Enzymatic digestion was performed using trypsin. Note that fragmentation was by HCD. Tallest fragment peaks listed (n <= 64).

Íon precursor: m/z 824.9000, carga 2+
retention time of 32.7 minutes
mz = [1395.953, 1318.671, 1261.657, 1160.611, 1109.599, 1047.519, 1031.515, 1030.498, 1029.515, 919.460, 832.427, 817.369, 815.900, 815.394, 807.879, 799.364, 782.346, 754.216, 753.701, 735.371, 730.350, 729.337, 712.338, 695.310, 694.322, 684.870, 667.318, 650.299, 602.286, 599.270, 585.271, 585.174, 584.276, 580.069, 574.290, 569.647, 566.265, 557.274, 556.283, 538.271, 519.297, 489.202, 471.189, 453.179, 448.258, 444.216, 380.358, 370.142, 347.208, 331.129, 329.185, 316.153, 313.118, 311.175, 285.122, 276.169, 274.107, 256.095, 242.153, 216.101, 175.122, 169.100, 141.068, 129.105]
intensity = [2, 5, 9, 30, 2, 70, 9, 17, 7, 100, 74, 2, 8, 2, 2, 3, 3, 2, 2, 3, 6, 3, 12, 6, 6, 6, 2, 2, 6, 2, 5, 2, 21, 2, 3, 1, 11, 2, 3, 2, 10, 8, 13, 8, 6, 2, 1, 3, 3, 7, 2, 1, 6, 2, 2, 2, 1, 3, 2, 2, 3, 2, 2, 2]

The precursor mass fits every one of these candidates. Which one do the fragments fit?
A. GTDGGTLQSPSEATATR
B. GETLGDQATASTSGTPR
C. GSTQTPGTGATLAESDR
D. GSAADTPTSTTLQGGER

Selected: A, GTDGGTLQSPSEATATR. The b and y ion matches total 17 for A, 1 for B, 3 for C and 2 for D.

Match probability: 0.99
Explained peaks:
919.460 → y9
832.427 → y8
1047.519 → y10
1160.611 → y11
584.276 → b7-H2O
1030.498 → y10-NH3
471.189 → b6-H2O
712.338 → b8-H2O
519.297 → y5
1261.657 → y12
815.900 → precursor-H2O^2
489.202 → b6
1029.515 → y10-H2O
331.129 → b4
602.286 → b7
313.118 → b4-H2O
448.258 → y4
730.350 → b8
1318.671 → y13
347.208 → y3
799.364 → b9-H2O
370.142 → b5-H2O
735.371 → y7
175.122 → y1
256.095 → b3-H2O
574.290 → a7
141.068 → b2-H2O
815.394 → y8-NH3
276.169 → y2
311.175 → internal-LQS-H2O
216.101 → internal-QS
242.153 → internal-LQ
329.185 → internal-LQS
274.107 → b3